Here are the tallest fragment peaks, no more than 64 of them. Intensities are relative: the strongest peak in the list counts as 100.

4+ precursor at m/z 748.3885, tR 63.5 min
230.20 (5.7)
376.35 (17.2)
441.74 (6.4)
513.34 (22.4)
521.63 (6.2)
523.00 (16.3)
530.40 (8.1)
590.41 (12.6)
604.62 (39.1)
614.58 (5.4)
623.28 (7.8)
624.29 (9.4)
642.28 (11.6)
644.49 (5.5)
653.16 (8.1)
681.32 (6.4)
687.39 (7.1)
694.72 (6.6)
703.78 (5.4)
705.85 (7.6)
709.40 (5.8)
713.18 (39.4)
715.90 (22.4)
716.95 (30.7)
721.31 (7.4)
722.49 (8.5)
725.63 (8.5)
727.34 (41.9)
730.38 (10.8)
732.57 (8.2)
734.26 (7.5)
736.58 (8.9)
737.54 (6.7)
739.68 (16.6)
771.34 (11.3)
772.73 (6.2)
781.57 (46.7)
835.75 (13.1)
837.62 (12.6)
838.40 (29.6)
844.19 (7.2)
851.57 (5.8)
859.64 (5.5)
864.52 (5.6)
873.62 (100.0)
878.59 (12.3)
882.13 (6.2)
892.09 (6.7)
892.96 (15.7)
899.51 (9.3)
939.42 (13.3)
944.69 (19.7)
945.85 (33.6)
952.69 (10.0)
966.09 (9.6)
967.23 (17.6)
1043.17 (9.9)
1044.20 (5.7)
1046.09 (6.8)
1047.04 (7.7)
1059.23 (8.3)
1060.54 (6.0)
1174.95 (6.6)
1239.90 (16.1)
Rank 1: (tmt)-QEAEK(tmt)YPGAELAWC(cam)QEEHK(tmt)
Confidence in the match: almost certain
Mods: a TMT 6/10/11-plex tag on the N-terminus, a TMT 6/10/11-plex tag on K5, carbamidomethylation on C14 and a TMT 6/10/11-plex tag on K19; Chemical formula: C124[13C]12H207N30[15N]3O40S; Calculated monoisotopic mass: 2989.5212 Da; Mass error: +1.2 ppm; Bond coverage: 16 of 18; From protein: 2-oxoglutarate dehydrogenase-like, mitochondrial (OGDHL, Q9ULD0); Residues: 929-947; Observed mass: 2989.525 Da; Order taken from the database: E2-E4
Peaks accounted for: 873.62 (b_12^2+); 781.57 (b_10^2+); 604.62 (b_6^2+); 716.95 (b_9^2+); 838.40 (b_11^2+); 513.34 (y_2); 376.35 (y_1); 523.00 (b_5^2+); 1239.90 (b_17^2+); 835.75 (y_17^3+ or y_12-NH3^2+); 878.59 (y_18^3+); 642.28 (y_3); 771.34 (y_4); 624.29 (y_3-H2O); 899.51 (y_5); 1059.23 (y_6); 653.16 (b_7^2+); 530.40 (y_6^2+ or a_3); 623.28 (y_7^2+); 844.19 (y_12^2+); 687.39 (b_4); 1174.95 (b_16^2+); 681.32 (b_8^2+); 864.52 (b_12-H2O^2+)

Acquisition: In terms of species, the sample is from Homo sapiens. Conditions of this sample: run type: fraction series; material: hiPSC-derived pancreatic endocrine cells and adult pancreatic islets (mixed in TMT pool); extract: basic pH reversed-phase peptide fraction. The digest was prepared with trypsin. Instrument: Orbitrap Fusion (fragmentation by CID). Fragments were measured at unit resolution, so match them within 0.5 m/z.